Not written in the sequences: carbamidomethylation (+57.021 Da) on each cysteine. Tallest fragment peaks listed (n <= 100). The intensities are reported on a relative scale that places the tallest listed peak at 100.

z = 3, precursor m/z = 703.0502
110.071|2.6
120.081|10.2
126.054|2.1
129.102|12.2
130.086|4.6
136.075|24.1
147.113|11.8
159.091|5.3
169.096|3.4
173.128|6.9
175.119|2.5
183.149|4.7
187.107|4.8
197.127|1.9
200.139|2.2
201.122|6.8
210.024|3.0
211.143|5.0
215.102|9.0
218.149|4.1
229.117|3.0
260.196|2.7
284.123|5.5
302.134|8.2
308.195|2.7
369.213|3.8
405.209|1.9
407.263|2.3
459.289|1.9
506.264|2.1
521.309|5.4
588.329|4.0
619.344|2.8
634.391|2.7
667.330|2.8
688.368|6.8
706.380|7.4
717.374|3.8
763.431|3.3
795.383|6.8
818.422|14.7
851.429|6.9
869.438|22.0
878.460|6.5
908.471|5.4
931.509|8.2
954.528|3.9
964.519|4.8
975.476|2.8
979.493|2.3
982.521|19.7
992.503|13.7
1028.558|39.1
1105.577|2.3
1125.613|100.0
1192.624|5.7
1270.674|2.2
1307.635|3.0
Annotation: 147.113: y(1)+ +K, 218.149: y(2)+ +A, 459.289: y(4)+ +QL, 588.329: y(5)+ +E, 717.374: y(6)+ +E, 818.422: y(7)+ +T, 931.509: y(8)+ +L, 1028.558: y(9)+ +P, 1125.613: y(10)+ +P, 405.209: b(3)+ +KFE, 506.264: b(4)+ +T, 619.344: b(5)+ +L, 706.380: b(6)+ +S, 869.438: b(7)+ +Y, 982.521: b(8)+ +L, 129.102: y(1)-H2O+, 130.086: y(1)-NH3+, 200.139: y(2)-H2O+, 201.122: y(2)-NH3+, 688.368: b(6)-H2O+, 851.429: b(7)-H2O+, 964.519: b(8)-H2O+, 954.528: a(8)+, 183.149: internal-LP-CO, 211.143: internal-LP, 308.195: internal-LPP, 667.330: internal-PPLTEE, 120.081: immonium F, 136.075: immonium Y
Peptide call: KFETLSYLPPLTEEQLAK
Probability: 99%
Calculated mass: 2106.1249 Da
Error: +1.8 ppm
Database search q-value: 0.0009
Neutral mass: 2106.129 Da
Order not shown by the fragments: K1-E3, Q15-L16

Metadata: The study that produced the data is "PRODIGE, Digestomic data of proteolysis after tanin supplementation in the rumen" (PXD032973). Species sampled: Medicago x varia. The study examines how tannin supplementation affects the fate of dietary alfalfa protein along the ruminant digestive tract, using a dynamic in vitro digester under controlled conditions. Peptides and proteins released during digestion were identified by high-resolution LC-MS/MS with label-free quantitation. Protease used: trypsin.